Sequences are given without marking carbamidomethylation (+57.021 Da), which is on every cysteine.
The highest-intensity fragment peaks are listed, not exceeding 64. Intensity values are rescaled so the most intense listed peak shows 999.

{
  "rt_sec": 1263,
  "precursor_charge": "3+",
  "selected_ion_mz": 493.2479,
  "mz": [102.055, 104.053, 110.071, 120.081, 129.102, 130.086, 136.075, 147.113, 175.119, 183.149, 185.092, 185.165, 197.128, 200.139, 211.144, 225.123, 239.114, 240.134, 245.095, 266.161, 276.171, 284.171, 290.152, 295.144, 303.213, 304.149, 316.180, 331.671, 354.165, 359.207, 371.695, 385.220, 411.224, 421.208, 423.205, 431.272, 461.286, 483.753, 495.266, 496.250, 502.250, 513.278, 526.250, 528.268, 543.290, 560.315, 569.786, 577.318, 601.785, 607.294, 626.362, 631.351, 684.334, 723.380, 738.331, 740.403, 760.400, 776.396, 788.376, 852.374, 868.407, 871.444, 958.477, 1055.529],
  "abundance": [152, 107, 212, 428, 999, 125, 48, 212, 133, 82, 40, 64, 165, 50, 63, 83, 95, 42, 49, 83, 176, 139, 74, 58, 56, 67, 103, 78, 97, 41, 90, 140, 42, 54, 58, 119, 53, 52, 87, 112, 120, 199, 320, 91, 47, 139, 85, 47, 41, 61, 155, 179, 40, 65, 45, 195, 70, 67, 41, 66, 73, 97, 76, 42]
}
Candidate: FKM(+15.99)PSMNIQTHK 99%
Modifications: oxidation on M3; Monoisotopic mass: 1476.7217 Da; Matched intensity: 64%; Cleavages seen: 10 of 11; From protein: Neuroblast differentiation-associated protein AHNAK (AHNAK, Q09666)
Ion assignments: M immonium 104.05; H immonium 110.07; F immonium 120.08; y1-H2O 129.10; y1-NH3 130.09; y1 147.11; int(PS) 185.09; int(TH) 239.11; int(M(+15.99)P) 245.10; y2-H2O 266.16; b2 276.17; y2 284.17; b5-H2O++ 295.14; b5++ 304.15; b3-CH4SO 359.21; y3 385.22; b3 423.21; y4-H2O 495.27; y4-NH3 496.25; b4-H2O 502.25; y4 513.28; y9++ 528.27; b5-CH4SO 543.29; y10-CH4SO++ 569.79; y10++ 601.79; b5 607.29; y5 626.36; y6-NH3 723.38; b6 738.33; y6 740.40; b7-CH4SO 788.38; b7 852.37; y7 871.44; y8 958.48; y9 1055.53

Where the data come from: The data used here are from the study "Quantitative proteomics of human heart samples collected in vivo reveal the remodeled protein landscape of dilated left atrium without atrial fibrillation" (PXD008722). The sample comes from Homo sapiens. Protease used: trypsin. Spectra were recorded on Q Exactive using HCD fragmentation.